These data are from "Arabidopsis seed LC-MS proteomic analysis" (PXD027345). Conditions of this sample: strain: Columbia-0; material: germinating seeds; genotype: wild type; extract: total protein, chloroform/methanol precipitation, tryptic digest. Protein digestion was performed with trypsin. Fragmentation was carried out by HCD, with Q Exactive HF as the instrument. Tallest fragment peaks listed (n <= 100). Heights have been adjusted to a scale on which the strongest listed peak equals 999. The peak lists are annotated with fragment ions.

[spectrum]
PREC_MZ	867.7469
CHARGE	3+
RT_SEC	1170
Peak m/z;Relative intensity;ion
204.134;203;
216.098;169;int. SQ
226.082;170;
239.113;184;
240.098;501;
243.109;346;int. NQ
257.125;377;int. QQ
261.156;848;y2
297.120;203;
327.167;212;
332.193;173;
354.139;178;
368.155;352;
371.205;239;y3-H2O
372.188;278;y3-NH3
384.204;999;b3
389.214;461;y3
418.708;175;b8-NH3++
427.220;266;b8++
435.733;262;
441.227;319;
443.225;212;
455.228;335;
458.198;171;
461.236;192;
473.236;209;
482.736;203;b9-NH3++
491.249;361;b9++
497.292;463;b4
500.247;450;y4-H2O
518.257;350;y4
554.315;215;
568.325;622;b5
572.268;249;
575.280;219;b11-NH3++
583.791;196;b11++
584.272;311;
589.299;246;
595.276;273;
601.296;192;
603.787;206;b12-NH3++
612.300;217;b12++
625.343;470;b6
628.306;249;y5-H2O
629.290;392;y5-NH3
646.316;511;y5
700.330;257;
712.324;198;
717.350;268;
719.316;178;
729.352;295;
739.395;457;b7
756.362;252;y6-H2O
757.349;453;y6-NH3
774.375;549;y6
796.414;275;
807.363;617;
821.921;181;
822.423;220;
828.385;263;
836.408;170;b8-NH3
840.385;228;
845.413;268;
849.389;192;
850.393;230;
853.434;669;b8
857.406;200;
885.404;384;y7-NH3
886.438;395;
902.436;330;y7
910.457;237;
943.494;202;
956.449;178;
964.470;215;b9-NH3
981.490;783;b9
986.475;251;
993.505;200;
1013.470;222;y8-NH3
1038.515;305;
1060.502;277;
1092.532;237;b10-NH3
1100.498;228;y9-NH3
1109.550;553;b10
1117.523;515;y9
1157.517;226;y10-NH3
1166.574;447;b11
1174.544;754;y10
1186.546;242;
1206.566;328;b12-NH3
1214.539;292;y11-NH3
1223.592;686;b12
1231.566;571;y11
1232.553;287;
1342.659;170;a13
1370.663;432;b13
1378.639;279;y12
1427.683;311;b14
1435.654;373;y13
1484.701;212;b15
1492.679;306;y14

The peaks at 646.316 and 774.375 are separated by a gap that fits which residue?
Taking the difference yields 128.059, in agreement with glutamine (Q), residue mass 128.059.

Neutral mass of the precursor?
2600.219 Da, the result of (m/z minus 1.00728) times 3.

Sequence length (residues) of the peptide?
Residues: 24.

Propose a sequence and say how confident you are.
- VFHLAGNNQQGGFGGSQQQQEQKN - 0.99

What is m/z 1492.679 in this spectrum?
Peak m/z 1492.679 -> y14: the last 14 residues (GGFGGSQQQQEQKN), charge 1+.